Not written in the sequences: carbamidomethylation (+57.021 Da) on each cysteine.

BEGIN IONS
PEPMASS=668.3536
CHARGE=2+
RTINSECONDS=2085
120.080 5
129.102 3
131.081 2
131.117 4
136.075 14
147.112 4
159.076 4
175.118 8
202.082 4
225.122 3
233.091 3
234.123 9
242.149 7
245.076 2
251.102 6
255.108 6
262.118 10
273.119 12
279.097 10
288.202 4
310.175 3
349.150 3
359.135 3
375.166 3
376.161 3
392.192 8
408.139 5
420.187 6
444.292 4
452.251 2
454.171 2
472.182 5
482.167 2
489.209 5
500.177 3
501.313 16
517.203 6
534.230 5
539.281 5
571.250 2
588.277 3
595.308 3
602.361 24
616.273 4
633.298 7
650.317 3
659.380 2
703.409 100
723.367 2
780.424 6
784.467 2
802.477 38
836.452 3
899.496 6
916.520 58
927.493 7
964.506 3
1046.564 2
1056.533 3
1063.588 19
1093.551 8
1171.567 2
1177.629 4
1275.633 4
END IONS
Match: ASNFNVTTGGVIR
Posterior probability: 0.99
Calculated mass: 1334.6943 Da; Precursor mass error: -1.2 ppm; Intensity explained: 72%; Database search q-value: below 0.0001; Stretches of unproven order: A1-S2, G10-V11
Ions assigned: 120.080 imm F; 131.081 a2; 159.076 b2; 175.118 y1; 202.082 SN internal; 234.123 NF-CO internal; 255.108 b3-H2O; 262.118 NF internal; 273.119 b3; 288.202 y2; 349.150 SNF internal; 376.161 NFN internal; 392.192 a4; 420.187 b4; 444.292 y4; 501.313 y5; 517.203 b5-NH3; 534.230 b5; 602.361 y6; 616.273 b6-NH3; 633.298 b6; 703.409 y7; 784.467 y8-H2O; 802.477 y8; 899.496 y9-NH3; 916.520 y9; 1046.564 y10-NH3; 1063.588 y10; 1177.629 y11

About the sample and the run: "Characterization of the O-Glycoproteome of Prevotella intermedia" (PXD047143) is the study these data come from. Taxonomy: Prevotella intermedia ATCC 25611 = DSM 20706. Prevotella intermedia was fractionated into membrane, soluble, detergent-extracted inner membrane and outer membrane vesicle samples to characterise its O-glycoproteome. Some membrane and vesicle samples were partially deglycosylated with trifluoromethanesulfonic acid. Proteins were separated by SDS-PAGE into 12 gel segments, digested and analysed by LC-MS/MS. Sample conditions: strain: ATCC 25611. Protease: trypsin. Instrument for these spectra: Orbitrap Fusion Lumos.